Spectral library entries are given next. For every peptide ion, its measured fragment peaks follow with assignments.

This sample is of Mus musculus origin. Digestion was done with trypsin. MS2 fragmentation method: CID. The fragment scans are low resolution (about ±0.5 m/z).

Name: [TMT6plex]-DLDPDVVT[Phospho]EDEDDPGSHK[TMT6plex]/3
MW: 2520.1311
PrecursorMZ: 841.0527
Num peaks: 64
368.90 7
376.14 9 y1
377.86 55 y5 2+
435.48 6
500.23 3
513.12 6 y2
557.71 3
573.17 28 b3
574.32 13 b3 iso1
614.85 4 y9 2+
657.15 4 y4
679.41 5 y10 2+
704.12 3
714.11 3
721.53 3
724.74 3
754.24 13 y5
755.55 7
770.07 4
771.04 7
776.08 5
778.01 3 b12-H3PO4 2+
782.48 4
783.40 10
785.16 12 b5
786.22 7 b5 iso1
787.39 4
788.53 4
791.39 3
792.24 100
793.20 9
796.87 10
814.52 6
816.82 8
817.78 6
819.40 3 y12 2+
820.32 8 y13-H3PO4 2+
821.85 7
823.23 5
823.95 3
824.92 6
826.18 3
826.86 3 b12 2+
829.43 9
832.22 9
868.92 3 y13 2+
869.97 5
884.27 6
885.14 5
917.30 4
926.24 27 y14 2+
975.03 11 y15 2+
975.74 6
983.24 3
984.23 4 y7
1025.69 3
1066.35 3 b8-H3PO4
1085.09 3
1311.55 3
1652.61 3 b12
1669.54 5 b13-H3PO4
1670.52 13
1671.63 5
1768.62 6
Conf.: 0.99

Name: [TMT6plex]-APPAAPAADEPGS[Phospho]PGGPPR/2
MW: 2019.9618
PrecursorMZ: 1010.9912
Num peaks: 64
301.17 6 b1
369.02 5 y3
566.25 5 b4
580.21 39 y6
581.21 5 y6 iso1
637.22 13 b5
691.12 10
749.40 5
803.03 20
811.92 100 y18-H3PO4 2+
820.26 5
860.79 35 y18 2+
880.36 7
884.27 8 y9-NH3
888.32 6
895.01 5
901.18 15 y9
902.22 5 y9 iso1
907.23 6
913.04 38
914.20 17
918.93 7
929.81 14
930.58 8
931.22 8
932.19 25 y10-H3PO4
933.31 6 y10-H3PO4 iso1
937.82 6
939.83 11
941.83 5
944.24 7
945.60 49
946.89 5
947.91 8
952.75 13
953.39 12
970.62 16
971.42 6
972.42 23
975.80 17
976.66 6
978.45 86
979.84 5
981.55 5
986.26 9
991.37 40 b9
992.88 21
994.61 14
996.56 6
999.27 11
1002.17 6
1043.30 7
1120.46 24 b10
1123.82 5
1225.65 6
1286.38 14 y14-H3PO4
1287.32 7
1343.61 27 b13-H3PO4
1344.73 9 b13-H3PO4 iso1
1384.42 9 y14
1385.42 6 y14 iso1
1622.69 18 y18-H3PO4
1623.71 11
1720.68 10 y18
Conf.: 0.99